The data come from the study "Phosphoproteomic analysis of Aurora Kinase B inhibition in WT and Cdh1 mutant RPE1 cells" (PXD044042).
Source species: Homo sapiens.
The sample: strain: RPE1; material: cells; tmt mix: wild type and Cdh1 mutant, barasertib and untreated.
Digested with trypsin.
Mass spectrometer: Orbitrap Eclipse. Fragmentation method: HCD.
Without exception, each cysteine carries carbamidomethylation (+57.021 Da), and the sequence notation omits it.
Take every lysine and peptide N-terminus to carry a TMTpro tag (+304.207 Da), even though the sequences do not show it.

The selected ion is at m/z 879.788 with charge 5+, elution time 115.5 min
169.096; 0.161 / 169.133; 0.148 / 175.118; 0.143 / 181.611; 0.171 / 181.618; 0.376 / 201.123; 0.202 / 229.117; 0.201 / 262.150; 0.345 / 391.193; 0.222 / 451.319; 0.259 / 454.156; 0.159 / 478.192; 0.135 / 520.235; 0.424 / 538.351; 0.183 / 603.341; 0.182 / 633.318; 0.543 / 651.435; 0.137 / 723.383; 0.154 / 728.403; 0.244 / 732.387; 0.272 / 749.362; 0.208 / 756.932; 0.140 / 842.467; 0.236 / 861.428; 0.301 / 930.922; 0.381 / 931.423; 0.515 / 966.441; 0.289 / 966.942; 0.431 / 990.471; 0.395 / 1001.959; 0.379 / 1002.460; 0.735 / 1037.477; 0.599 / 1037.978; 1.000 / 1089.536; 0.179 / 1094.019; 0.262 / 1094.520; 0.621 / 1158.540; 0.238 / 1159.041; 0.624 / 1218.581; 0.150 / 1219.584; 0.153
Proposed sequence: EGEELGEGERPEEDAAALELS[Phospho]S[Phospho]DEAVEVEEVIEESR (90%)
Monoisotopic mass: 4393.9060 Da
Source protein: Caveolae-associated protein 1 (CAVIN1, Q6NZI2)
Protein positions: 182-217
Neutral mass: 4393.904 Da
Order not shown by the fragments: E1-E4, L5-D14, L20-V26
Ion assignments: 175.118 y1 | 262.150 y2 | 391.193 y3 | 520.235 y4 | 633.318 y5 | 732.387 y6 | 861.428 y7 | 990.471 y8 | 1089.536 y9 | 1218.581 y10 | 749.362 b4 | 930.922 b14^2+ | 966.441 b15^2+ | 1001.959 b16^2+ | 1037.477 b17^2+ | 1094.019 b18^2+ | 1158.540 b19^2+ | 201.123 internal VE-28 | 229.117 internal VE | 931.423 b14^2+ isotope | 966.942 b15^2+ isotope | 1002.460 b16^2+ isotope | 1037.978 b17^2+ isotope | 1094.520 b18^2+ isotope | 1159.041 b19^2+ isotope | 1219.584 y10 isotope